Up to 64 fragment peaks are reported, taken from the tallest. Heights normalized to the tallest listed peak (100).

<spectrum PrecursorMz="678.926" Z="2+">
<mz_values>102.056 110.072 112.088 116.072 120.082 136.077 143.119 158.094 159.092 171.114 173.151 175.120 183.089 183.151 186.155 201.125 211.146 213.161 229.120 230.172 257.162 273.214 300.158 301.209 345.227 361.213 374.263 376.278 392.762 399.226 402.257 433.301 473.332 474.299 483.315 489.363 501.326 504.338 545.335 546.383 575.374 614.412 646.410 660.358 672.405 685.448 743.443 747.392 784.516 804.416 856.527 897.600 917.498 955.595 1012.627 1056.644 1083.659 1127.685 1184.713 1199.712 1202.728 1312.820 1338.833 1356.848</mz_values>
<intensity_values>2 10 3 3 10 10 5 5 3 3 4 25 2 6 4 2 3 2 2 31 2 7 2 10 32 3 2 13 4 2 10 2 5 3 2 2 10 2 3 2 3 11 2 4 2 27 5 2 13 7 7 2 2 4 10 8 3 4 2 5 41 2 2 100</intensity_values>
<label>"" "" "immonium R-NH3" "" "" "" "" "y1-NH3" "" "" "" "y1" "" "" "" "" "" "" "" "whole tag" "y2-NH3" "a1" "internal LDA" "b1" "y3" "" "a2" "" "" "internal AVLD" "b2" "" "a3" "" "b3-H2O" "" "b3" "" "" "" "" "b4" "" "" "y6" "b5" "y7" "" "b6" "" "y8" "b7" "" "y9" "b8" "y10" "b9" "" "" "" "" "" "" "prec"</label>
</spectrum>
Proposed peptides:
* (+229.16)-ATVLAVLDAVR (secure, 99%)
Mods: a TMT 6/10/11-plex tag on the N-terminus | Chemical formula: C58[13C]4H110N15[15N]O17 | Theoretical neutral mass: 1355.8339 Da | Share of listed intensity explained: 66% | Bond coverage: 10 of 10 | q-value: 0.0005 | Taxon: Cupriavidus necator | Order taken from the database: none

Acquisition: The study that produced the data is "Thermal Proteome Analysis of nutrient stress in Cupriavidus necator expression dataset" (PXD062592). The sample derives from Cupriavidus necator H16. Conditions of this sample: strain: H16; material: cells. Digestion: trypsin. Spectra from Q Exactive. Multiply charged fragments may be listed at their singly charged m/z, since the data were charge-deconvoluted.